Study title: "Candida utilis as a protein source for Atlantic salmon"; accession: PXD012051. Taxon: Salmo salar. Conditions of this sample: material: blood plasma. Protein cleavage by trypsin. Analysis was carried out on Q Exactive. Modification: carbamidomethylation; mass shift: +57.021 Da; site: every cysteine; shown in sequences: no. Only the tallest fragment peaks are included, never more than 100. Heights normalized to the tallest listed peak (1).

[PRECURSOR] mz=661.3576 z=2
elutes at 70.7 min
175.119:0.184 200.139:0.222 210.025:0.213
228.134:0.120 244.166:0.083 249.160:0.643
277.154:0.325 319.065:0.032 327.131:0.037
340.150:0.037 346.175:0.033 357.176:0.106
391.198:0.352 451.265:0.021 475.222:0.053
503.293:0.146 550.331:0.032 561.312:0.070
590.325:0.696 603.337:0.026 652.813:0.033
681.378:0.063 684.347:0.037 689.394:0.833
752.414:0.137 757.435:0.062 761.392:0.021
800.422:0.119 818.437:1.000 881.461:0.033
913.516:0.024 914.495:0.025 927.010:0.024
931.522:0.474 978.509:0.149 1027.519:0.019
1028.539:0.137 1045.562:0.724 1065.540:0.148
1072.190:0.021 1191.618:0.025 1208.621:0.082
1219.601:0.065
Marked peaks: y1 at 175.119, internal NL-CO at 200.139, internal NL at 228.134, a2 at 249.160, b2 at 277.154, internal NLE at 357.176, b3 at 391.198, y4 at 503.293, y5 at 590.325, y6 at 689.394, y7-H2O at 800.422, y7 at 818.437, y8-H2O at 913.516, y8-NH3 at 914.495, y8 at 931.522, y9-NH3 at 1028.539, y9 at 1045.562, y10 at 1208.621
Top candidate: LYNLEVSSQIR
Assignment confidence: 99%
Modified residues: none
Molecular formula: C58H96N16O19
Calculated mass: 1320.7038 Da
Error: -2.4 ppm
Matched intensity: 81%
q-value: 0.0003
Taxon: Salmo salar
Order taken from the database: S8-I10